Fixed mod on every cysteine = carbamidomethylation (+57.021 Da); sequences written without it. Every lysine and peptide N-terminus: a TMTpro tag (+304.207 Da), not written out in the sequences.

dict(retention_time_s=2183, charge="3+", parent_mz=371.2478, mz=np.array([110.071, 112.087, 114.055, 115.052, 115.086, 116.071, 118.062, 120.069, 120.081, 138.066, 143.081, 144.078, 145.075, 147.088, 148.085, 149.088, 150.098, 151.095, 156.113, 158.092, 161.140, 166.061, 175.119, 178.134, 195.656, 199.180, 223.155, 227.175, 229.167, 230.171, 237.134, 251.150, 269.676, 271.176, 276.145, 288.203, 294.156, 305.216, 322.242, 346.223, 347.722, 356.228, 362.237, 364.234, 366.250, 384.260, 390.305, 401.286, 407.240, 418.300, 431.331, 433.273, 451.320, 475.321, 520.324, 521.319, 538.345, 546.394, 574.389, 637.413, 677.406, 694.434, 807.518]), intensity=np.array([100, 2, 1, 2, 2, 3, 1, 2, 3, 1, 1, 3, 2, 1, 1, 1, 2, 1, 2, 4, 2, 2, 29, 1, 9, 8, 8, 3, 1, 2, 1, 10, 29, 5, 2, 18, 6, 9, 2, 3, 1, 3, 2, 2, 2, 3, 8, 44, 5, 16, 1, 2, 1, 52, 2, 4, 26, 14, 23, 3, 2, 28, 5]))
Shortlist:
1. IGVHLIR (99%)
Mods: only the fixed ones
Elemental formula: C45[13C]7H91N13[15N]2O11
Error: +1.6 ppm
Matched intensity: 87%
Cleavages seen: 6 of 6
From protein: DNA-directed RNA polymerase III subunit RPC3 (POLR3C, Q9BUI4)
Taxon: Homo sapiens
Residues the ladder does not order: none
Assigned peaks:
m/z 110.071: H immonium
m/z 112.087: R-NH3 immonium
m/z 158.092: y1-NH3
m/z 175.119: y1
m/z 199.180: int LI-CO
m/z 223.155: int HL-CO
m/z 227.175: int LI
m/z 237.134: int VH
m/z 251.150: int HL
m/z 269.676: y4²⁺
m/z 271.176: y2-NH3
m/z 288.203: y2
m/z 294.156: int GVH
m/z 305.216: tag ion
m/z 347.722: y6²⁺
m/z 356.228: b4²⁺
m/z 364.234: int HLI
m/z 384.260: y3-NH3
m/z 390.305: a1
m/z 401.286: y3
m/z 407.240: int GVHL
m/z 418.300: b1
m/z 475.321: b2
m/z 521.319: y4-NH3
m/z 538.345: y4
m/z 546.394: a3
m/z 574.389: b3
m/z 637.413: y5
m/z 677.406: y6-NH3
m/z 694.434: y6

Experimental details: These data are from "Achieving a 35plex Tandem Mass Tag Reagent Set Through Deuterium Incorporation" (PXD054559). The sample derives from Homo sapiens. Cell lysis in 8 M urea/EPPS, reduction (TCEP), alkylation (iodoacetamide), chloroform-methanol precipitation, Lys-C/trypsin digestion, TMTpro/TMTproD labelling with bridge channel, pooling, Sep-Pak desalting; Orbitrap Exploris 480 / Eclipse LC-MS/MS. Recorded for this sample: material: cells. Cleavage enzyme: trypsin. Fragmentation by HCD.